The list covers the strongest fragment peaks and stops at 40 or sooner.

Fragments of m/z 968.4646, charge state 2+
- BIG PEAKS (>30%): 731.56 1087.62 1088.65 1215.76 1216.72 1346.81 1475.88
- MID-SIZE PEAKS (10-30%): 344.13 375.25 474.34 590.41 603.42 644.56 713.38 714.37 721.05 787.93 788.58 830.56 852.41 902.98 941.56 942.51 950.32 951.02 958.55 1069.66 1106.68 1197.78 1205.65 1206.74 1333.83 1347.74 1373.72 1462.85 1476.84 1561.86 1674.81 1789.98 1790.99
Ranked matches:
1) MTEVEMKEQVQEVLDK (confidence 99%)
Elemental formula: C81H138N20O30S2; Calculated monoisotopic mass: 1934.9329 Da; Precursor error: -9.4 ppm; Share of listed intensity explained: 90%; Cleavages seen: 15 of 15
Fragment annotation:
b3-H2O+: 344.13
y3+: 375.25
y4+: 474.34
b5+: 590.41
y5+: 603.42
y6-H2O+: 713.38
y6-NH3+: 714.37
y6+: 731.56
y13++: 787.93
y7+: 830.56
y14++: 852.41
y15++: 902.98
y8-NH3+: 941.56
y8-NH3+ iso1: 942.51
y8+: 958.55
y9-H2O+: 1069.66
y9+: 1087.62
y9+ iso1: 1088.65
b9+: 1106.68
y10-H2O+: 1197.78
b10+: 1205.65
b10+ iso1: 1206.74
y10+: 1215.76
y10+ iso1: 1216.72
b11+: 1333.83
y11+: 1346.81
y11+ iso1: 1347.74
b12+: 1462.85
y12+: 1475.88
y12+ iso1: 1476.84
b13+: 1561.86
b14+: 1674.81
b15+: 1789.98
b15+ iso1: 1790.99

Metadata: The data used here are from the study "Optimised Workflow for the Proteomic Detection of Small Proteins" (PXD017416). Sample source (organism): Bacillus subtilis subsp. subtilis str. 168. Recorded for this sample: strain: 168 trp+; material: cells (intracellular proteins); extract: Arg-C digest; method: LTQ Orbitrap Elite, CID. Fragmentation method: CID. Fragments were measured at unit resolution, so match them within 0.5 m/z.